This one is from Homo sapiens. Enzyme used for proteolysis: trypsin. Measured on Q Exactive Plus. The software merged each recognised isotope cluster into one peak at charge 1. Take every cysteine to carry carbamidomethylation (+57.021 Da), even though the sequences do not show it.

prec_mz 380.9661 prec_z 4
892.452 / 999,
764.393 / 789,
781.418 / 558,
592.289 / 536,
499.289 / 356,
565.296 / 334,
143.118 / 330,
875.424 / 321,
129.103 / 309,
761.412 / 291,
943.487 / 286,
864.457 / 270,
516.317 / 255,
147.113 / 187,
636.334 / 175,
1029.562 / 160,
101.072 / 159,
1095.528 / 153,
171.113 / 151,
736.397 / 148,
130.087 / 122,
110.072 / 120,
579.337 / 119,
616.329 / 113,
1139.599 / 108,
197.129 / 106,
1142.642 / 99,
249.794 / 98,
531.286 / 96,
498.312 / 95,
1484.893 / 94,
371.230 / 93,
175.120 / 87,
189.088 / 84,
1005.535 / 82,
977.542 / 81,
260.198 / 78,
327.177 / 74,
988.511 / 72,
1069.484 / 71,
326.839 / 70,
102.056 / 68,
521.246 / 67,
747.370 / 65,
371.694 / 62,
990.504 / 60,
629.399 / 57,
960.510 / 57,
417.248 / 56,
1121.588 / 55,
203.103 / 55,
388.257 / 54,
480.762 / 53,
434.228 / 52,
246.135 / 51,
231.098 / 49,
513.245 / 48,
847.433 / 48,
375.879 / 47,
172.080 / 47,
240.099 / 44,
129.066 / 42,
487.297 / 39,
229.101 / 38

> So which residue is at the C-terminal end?
K (lysine).

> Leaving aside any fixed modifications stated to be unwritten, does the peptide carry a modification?
No.

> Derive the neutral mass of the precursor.
1519.835 Da = 4 × (m/z − 1.00728).

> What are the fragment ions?
147.113 is y1; 260.198 is y2; 388.257 is y3; 516.317 is y4; 629.399 is y5; 565.296 is b4; 636.334 is b5; 764.393 is b6; 892.452 is b7; 1005.535 is b8; 129.103 is y1-H2O; 130.087 is y1-NH3; 371.230 is y3-NH3; 499.289 is y4-NH3; 747.370 is b6-NH3; 875.424 is b7-NH3; 988.511 is b8-NH3; 736.397 is a6; 864.457 is a7; 977.542 is a8; 101.072 is immonium Q; 110.072 is immonium H

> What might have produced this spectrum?
RRHDAQQLQQLK (almost certain)

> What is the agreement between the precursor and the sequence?
With a calculated m/z of 380.9656, the error comes to +1.4 ppm.

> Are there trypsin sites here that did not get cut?
n = 2; after R1 and R2.

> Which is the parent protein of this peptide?
Retinitis pigmentosa 9 protein (RP9, Q8TA86), residues 35 to 46.